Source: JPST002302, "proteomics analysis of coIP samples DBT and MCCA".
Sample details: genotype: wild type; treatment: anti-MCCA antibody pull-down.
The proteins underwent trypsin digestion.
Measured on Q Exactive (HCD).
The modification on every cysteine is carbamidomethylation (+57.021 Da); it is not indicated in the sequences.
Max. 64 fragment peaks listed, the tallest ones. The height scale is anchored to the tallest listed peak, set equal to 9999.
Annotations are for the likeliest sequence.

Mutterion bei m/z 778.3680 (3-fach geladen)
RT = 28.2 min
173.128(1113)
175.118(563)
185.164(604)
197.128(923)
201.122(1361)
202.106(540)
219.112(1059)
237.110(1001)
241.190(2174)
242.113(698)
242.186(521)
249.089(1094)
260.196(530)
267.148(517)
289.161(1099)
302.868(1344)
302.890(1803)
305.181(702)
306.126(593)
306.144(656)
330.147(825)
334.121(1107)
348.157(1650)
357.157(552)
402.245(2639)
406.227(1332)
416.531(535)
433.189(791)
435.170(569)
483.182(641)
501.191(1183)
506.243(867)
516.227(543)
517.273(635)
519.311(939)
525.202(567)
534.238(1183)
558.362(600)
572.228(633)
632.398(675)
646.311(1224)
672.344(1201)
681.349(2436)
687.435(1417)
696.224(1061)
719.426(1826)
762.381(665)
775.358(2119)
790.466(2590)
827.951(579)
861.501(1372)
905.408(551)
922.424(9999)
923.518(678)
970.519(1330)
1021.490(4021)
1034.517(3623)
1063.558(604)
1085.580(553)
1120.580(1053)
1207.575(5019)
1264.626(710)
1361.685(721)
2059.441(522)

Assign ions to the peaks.
y(3) = 305.181, y(4) = 406.227, y(5) = 519.311, y(6) = 632.398, y(7) = 719.426, y(8) = 790.466, y(9) = 861.501, y(11) = 1063.558, y(12) = 1120.580, y(14) = 1264.626, y(15) = 1361.685, y(15)²⁺ = 681.349, b(2) = 219.112, b(3) = 306.144, y(2)-NH3 = 201.122, y(15)-H2O²⁺ = 672.344, internal PGS = 242.113, internal PGSGSD = 501.191

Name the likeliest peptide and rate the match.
{"FASYCLTEPGSGSDAASLLTSAK": "very high, 99%"}

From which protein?
Isobutyryl-CoA dehydrogenase, mitochondrial (Acad8, Q9D7B6), residues 153 to 175.

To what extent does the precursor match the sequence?
Theoretical m/z = 778.3704, thus error = -3.0 ppm.

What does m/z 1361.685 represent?
Assignment for m/z 1361.685: y(15), i.e. the last 15 residues (PGSGSDAASLLTSAK), charge 1+.